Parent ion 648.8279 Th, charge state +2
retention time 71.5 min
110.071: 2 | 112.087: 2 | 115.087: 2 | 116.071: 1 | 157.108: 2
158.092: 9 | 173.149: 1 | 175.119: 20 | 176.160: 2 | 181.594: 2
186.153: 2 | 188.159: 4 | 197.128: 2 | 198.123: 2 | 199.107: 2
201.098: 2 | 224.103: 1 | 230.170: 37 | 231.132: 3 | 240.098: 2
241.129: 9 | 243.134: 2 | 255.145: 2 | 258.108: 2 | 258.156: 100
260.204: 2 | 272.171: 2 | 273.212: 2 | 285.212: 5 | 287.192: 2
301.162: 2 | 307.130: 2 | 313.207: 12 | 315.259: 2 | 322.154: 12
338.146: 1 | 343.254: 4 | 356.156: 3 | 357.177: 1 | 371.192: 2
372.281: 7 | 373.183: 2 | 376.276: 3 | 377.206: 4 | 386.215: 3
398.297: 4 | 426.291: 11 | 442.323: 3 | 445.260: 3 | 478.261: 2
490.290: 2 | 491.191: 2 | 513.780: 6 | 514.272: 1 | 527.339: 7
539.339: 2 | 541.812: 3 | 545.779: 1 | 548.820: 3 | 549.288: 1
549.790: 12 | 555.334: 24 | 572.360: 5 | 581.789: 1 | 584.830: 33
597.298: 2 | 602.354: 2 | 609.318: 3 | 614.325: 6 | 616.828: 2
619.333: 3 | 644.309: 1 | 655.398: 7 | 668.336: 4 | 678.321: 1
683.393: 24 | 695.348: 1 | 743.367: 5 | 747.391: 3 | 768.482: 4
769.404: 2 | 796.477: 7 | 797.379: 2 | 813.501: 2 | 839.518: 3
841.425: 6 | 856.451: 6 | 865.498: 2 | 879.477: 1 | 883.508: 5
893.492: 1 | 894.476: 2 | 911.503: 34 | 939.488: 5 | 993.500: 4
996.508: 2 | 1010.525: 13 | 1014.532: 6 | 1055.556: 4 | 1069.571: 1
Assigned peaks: 175.12 [y1+ +R]; 322.15 [y2+ +M[+15.9949]]; 678.32 [y5+ +QLD]; 377.21 [b1+ +[+229.1629]-M[+15.9949]]; 490.29 [b2+ +L]; 619.33 [b3+ +E]; 747.39 [b4+ +Q]; 157.11 [y1-H2O+]; 158.09 [y1-NH3+]; 258.16 [y2-CH4SO+]; 373.18 [y3-CH4SO+]; 614.33 [y5-CH4SO+]; 743.37 [y6-CH4SO+]; 856.45 [y7-CH4SO+]; 426.29 [b2-CH4SO+]; 555.33 [b3-CH4SO+]; 683.39 [b4-CH4SO+]; 796.48 [b5-CH4SO+]; 911.50 [b6-CH4SO+]; 616.83 [precursor-CH4SO++]; 112.09 [imm(R-NH3)]; 230.17 [cleaved tag]
Likeliest peptide: [+229.1629]-M[+15.9949]LEQLDM[+15.9949]R
Probability: 90%
Molecular formula: C50[13C]4H94N13[15N]O18S2
Theoretical neutral mass: 1295.6416 Da
Neutral mass: 1295.641 Da

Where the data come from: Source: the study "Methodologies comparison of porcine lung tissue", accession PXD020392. Sample source (organism): Sus scrofa domesticus. The sample: material: lung tissue; tmt mix: control and hydrogen sulfide inhalation lung samples; fraction: fraction 4. Proteins were proteolysed with trypsin. Which instrument and fragmentation? Orbitrap Fusion Lumos and HCD.